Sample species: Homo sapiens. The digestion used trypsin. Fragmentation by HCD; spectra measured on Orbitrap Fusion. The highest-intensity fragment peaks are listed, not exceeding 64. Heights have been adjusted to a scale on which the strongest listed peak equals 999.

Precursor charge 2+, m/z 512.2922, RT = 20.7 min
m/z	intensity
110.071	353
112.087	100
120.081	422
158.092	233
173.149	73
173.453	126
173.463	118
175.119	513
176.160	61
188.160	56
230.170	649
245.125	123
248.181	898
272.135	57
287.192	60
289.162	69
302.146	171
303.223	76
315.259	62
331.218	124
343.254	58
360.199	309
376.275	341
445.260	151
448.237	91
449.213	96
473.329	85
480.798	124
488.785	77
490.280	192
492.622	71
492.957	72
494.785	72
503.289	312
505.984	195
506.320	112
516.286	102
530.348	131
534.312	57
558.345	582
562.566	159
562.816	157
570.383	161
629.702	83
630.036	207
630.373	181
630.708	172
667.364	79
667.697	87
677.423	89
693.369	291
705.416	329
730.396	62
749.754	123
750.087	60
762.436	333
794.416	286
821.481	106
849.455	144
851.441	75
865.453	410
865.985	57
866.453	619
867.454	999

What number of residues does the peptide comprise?
8 amino acid residues.

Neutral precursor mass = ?
1022.570 Da, the result of (m/z minus 1.00728) times 2.

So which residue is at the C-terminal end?
The residue is arginine (R).

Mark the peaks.
175.12 y1
693.37 y7
331.22 b1
445.26 b3
558.35 b4
705.42 b5
762.44 b6
158.09 y1-NH3
245.13 y2-NH3
302.15 y3-NH3
449.21 y4-NH3
303.22 a1
530.35 a4
677.42 a5
503.29 precursor-H2O^2
112.09 imm(R-NH3)
120.08 imm(F)
230.17 cleaved tag

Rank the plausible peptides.
[+229.1629]-TGGLFGSR
Chance of being right: 99%
Also possible: none

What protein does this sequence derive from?
Probable ATP-dependent RNA helicase DDX4 (DDX4, Q9NQI0), residues 178 to 185.

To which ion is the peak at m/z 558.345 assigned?
The peak at m/z 558.345 is b4: the first 4 residues (TGGL), charge 1+.